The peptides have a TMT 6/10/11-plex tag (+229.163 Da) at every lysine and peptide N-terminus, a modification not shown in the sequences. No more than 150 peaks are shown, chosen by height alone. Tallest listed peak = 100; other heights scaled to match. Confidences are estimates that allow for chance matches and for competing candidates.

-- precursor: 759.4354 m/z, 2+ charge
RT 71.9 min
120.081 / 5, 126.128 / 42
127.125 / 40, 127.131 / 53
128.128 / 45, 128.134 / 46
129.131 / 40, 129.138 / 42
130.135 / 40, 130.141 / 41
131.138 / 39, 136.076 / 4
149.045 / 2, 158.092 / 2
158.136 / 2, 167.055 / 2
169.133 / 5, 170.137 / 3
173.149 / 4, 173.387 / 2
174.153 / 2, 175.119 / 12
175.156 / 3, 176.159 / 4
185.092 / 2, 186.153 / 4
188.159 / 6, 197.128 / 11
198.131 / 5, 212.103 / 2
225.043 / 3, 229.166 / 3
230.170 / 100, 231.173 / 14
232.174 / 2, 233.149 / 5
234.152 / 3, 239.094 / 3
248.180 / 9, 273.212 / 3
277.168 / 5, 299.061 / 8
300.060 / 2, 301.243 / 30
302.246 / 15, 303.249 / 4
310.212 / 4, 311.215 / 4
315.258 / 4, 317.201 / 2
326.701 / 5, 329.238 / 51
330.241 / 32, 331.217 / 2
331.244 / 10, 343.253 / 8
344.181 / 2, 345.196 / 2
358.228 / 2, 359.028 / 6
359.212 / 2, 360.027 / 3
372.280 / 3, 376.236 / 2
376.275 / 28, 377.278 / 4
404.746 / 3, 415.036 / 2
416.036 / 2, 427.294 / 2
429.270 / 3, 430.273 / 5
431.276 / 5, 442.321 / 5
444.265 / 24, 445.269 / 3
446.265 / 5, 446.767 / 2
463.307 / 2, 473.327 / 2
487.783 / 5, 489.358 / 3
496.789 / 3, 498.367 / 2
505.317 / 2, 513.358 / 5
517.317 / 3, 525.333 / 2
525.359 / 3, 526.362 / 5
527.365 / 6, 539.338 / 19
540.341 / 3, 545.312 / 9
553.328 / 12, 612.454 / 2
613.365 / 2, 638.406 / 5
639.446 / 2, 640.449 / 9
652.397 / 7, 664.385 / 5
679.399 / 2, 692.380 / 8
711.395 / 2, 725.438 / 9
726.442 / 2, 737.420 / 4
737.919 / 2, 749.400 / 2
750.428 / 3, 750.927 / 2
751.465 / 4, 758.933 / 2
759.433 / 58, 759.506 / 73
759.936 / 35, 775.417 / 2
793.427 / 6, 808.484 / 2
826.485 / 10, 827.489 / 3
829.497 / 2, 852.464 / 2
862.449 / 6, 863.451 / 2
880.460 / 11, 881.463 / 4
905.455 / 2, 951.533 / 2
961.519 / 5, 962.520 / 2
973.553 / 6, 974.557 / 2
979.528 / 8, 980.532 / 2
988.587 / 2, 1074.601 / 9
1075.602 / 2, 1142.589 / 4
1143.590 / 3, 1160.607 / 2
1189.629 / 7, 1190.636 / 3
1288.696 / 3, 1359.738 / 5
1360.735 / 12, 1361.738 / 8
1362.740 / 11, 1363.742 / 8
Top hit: VDTFTSVYK
P(correct): 0.99
Mods: only the fixed ones; Calculated monoisotopic mass: 1516.8543 Da; Backbone bonds with an ion: 8 of 8; Protein's organism: Drosophila melanogaster; Stretches of unproven order: none
Interpreted peaks: 230.170 is tag ion, 759.433 is parent++, 127.131 is tag reporter, 329.238 is b1, 128.134 is tag reporter, 128.128 is tag reporter, 129.138 is tag reporter, 126.128 is tag reporter, 130.141 is tag reporter, 130.135 is tag reporter, 127.125 is tag reporter, 129.131 is tag reporter, 131.138 is tag reporter, 759.936 is parent++ 13C, 301.243 is a1, 376.275 is y1, 444.265 is b2, 539.338 is y2, 231.173 is tag ion 13C, 880.460 is b6, 826.485 is y5, 1074.601 is y7, 725.438 is y4, 545.312 is b3, 692.380 is b4, 979.528 is b7, 1189.629 is y8, 793.427 is b5, 862.449 is b6-H2O, 973.553 is y6, 120.081 is imm. F, 638.406 is y3, 664.385 is a4, 961.519 is b7-H2O, 136.076 is imm. Y, 1142.589 is b8, 377.278 is y1 13C, 881.463 is b6 13C, 1190.636 is y8 13C, 750.428 is parent-H2O++, 445.269 is b2 13C, 827.489 is y5 13C, 540.341 is y2 13C, 1143.590 is b8 13C, 517.317 is a3, 852.464 is a6, 951.533 is a7, 1075.602 is y7 13C, 775.417 is b5-H2O, 726.442 is y4 13C, 962.520 is b7-H2O 13C, 750.927 is parent-H2O++ 13C, 232.174 is tag ion 13C2, 974.557 is y6 13C, 863.451 is b6-H2O 13C, 980.532 is b7 13C

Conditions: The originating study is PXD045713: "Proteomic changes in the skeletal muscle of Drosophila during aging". Sample: Drosophila melanogaster. Sample conditions: run type: fraction series; strain: w1118; material: thorax (skeletal muscle), male; mixed conditions: age 1 week and 8 weeks; fraction: 1. Peptides were generated by digestion with trypsin. Fragmentation by HCD; spectra measured on Orbitrap Fusion.